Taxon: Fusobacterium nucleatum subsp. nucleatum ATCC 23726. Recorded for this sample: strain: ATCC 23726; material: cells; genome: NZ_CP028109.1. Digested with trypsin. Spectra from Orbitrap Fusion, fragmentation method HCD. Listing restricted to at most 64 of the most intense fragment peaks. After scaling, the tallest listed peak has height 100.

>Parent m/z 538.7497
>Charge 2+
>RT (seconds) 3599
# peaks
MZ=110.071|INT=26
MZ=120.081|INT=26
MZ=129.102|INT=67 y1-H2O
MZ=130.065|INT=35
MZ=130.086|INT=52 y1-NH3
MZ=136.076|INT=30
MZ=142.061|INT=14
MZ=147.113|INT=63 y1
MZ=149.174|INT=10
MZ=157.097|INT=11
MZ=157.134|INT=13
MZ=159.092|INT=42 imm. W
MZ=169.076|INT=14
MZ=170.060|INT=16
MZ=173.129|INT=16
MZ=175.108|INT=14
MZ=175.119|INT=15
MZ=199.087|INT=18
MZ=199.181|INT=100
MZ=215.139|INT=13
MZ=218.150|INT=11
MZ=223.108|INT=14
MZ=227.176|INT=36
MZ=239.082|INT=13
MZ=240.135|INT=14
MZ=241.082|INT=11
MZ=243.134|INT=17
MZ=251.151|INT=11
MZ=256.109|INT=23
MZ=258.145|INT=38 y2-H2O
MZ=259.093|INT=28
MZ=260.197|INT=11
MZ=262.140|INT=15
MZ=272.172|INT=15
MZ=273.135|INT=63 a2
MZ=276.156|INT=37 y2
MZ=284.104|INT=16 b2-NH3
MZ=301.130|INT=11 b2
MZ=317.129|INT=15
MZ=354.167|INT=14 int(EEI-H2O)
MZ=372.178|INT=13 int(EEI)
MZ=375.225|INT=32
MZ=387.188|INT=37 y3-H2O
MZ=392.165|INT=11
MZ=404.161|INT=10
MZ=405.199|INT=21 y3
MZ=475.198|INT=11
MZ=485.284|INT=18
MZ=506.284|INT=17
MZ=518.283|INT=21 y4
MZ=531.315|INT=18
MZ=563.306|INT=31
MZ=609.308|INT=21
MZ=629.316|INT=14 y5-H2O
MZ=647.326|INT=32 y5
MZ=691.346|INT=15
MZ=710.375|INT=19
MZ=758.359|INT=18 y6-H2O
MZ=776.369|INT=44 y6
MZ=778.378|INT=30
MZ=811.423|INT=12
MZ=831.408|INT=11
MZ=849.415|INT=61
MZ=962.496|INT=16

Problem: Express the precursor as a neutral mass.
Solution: The expression (m/z − 1.00728) × 2 evaluates to 1075.485 Da.

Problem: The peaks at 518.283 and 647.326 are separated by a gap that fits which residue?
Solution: The separation is 129.043, consistent with glutamate (E) at residue mass 129.043.

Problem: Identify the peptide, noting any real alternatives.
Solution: {"NWEEIEEK": "confident"}

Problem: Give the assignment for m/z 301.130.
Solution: Ion b2 is the peak at m/z 301.130: the first 2 residues (NW), charge 1+.